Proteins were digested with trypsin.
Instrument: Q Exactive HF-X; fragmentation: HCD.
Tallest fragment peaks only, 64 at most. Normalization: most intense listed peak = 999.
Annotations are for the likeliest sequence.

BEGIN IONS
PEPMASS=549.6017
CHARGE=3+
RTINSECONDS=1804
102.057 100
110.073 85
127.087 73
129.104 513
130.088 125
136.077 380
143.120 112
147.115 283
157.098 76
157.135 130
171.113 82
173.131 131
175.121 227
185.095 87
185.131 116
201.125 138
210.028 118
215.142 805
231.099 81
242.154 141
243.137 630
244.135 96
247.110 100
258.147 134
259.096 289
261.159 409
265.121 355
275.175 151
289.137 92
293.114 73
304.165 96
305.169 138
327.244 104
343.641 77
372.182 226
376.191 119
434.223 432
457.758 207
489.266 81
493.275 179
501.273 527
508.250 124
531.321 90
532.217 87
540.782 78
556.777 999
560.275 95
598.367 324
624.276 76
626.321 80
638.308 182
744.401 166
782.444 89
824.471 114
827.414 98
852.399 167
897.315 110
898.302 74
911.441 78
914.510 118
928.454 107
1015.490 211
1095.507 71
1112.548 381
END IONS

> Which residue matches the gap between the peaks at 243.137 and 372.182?
The peaks are 129.045 apart, matching glutamate (E) with residue mass 129.043.

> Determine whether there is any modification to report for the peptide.
No, there is none to report.

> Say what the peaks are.
147.115 is y1+ +K; 261.159 is y2+ +N; 376.191 is y3+ +D; 489.266 is y4+ +I; 827.414 is y7+ +SNH; 928.454 is y8+ +T; 1015.490 is y9+ +S; 508.250 is y9++; 1112.548 is y10+ +P; 556.777 is y10++; 638.308 is y11++ +Y; 243.137 is b2+ +IE; 372.182 is b3+ +E; 129.104 is y1-H2O+; 130.088 is y1-NH3+; 244.135 is y2-NH3+; 911.441 is y8-NH3+; 1095.507 is y10-NH3+; 215.142 is a2+; 157.098 is int PS-CO; 185.095 is int PS; 231.099 is int EE-CO; 259.096 is int EE; 265.121 is int EY-CO; 293.114 is int EY; 624.276 is int PSTSNH; 102.057 is E immonium; 110.073 is H immonium; 136.077 is Y immonium

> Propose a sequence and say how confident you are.
IEEYPSTSNHIDNK (confidence 99%)
Probable co-eluting peptide: LAGIKDPEQK [z=2] - 185.131 is b2+; 242.154 is b3+; 275.175 is y2+; 501.273 is y4+; 598.367 is b6+; 744.401 is y6+; 914.510 is y8+